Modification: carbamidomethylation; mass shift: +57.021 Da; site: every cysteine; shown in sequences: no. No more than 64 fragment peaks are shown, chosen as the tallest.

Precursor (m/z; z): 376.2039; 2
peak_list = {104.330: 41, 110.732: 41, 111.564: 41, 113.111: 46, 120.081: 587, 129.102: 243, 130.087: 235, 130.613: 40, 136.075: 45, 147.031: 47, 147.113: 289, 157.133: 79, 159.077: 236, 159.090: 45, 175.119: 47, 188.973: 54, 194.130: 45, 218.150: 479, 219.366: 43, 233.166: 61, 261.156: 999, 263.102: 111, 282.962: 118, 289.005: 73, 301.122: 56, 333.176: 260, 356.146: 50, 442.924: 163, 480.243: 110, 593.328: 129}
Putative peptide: SALFDAK - 98%
Mods: none
Chemical formula: C34H54N8O11
Calculated mass: 750.3912 Da
Precursor mass error: +2.7 ppm
Matched intensity: 56%
Bonds covered: 5 of 6
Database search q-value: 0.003
Observed mass: 750.393 Da
Stretches of unproven order: S1-A2
Fragment assignments: 147.113 is y_1 +K | 218.150 is y_2 +A | 333.176 is y_3 +D | 480.243 is y_4 +F | 593.328 is y_5 +L | 159.077 is b_2 +SA | 129.102 is y_1-H2O | 130.087 is y_1-NH3 | 263.102 is internal FD | 120.081 is imm F

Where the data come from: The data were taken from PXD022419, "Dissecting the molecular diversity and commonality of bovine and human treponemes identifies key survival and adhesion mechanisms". Sample conditions: material: cell pellet. Proteins were subjected to digestion with trypsin. Measured on Q Exactive.